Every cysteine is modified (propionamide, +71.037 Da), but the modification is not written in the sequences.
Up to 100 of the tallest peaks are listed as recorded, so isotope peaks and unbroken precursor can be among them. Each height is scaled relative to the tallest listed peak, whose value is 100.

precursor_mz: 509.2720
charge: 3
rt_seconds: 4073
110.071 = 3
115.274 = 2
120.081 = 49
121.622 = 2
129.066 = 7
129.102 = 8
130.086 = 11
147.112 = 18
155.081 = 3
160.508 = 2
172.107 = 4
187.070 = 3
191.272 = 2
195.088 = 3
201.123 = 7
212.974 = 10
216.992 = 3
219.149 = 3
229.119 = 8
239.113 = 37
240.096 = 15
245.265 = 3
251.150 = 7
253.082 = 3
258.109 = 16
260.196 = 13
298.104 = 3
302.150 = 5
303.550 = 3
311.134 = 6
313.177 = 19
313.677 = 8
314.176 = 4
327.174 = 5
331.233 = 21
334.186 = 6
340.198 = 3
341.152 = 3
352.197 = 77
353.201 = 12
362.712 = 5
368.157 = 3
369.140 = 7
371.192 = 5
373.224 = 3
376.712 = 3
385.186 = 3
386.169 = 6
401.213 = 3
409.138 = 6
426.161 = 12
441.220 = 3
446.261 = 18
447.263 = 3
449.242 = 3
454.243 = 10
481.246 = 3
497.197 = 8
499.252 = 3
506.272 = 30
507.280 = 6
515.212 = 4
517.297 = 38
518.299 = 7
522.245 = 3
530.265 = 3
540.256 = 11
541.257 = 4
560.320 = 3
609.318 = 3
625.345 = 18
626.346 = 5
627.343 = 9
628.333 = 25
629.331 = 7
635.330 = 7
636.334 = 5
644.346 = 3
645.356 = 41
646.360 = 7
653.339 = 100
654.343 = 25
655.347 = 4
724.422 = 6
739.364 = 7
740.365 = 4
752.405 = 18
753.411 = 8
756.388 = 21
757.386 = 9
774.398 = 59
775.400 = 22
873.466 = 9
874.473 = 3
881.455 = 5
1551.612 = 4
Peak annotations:
  147.11 y(1)+ +K
  260.20 y(2)+ +L
  331.23 y(3)+ +A
  446.26 y(4)+ +D
  517.30 y(5)+ +A
  645.36 y(6)+ +Q
  774.40 y(7)+ +E
  873.47 y(8)+ +V
  644.35 y(12)++
  239.11 b(2)+ +TH
  352.20 b(3)+ +L
  506.27 b(5)+ +PG
  653.34 b(6)+ +F
  327.17 b(6)++
  752.41 b(7)+ +V
  376.71 b(7)++
  881.46 b(8)+ +E
  129.10 y(1)-H2O+
  130.09 y(1)-NH3+
  627.34 y(6)-H2O+
  628.33 y(6)-NH3+
  756.39 y(7)-H2O+
  334.19 b(3)-H2O+
  635.33 b(6)-H2O+
  625.35 a(6)+
  155.08 int PG
  187.07 int AD
  201.12 int VE-CO
  229.12 int VE
  240.10 int EQ-H2O
  251.15 int HL
  258.11 int EQ
  302.15 int PGF
  371.19 int ADAL
  386.17 int QADA
  110.07 immonium H
  120.08 immonium F
  353.20 b(3)+ M+1
  447.26 y(4)+ M+1
  507.28 b(5)+ M+1
  518.30 y(5)+ M+1
  626.35 a(6)+ M+1
  629.33 y(6)-NH3+ M+1
  636.33 b(6)-H2O+ M+1
  646.36 y(6)+ M+1
  654.34 b(6)+ M+1
  655.35 b(6)+ M+2
  753.41 b(7)+ M+1
  757.39 y(7)-H2O+ M+1
  775.40 y(7)+ M+1
  874.47 y(8)+ M+1
ID: THLPGFVEQADALK (very strong)
Mods: none; Theoretical neutral mass: 1524.7936 Da; Precursor mass error: +0.3 ppm; Intensity explained: 80%; Cleavages seen: 11 of 13; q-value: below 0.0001; Organism: Bos taurus; Residues the ladder does not order: T1-H2, P4-G5

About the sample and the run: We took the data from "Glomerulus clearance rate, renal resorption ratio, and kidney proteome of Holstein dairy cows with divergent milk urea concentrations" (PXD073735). Taxon: Bos taurus. The peptides come from proteins digested with trypsin. Instrument of acquisition: Q Exactive HF.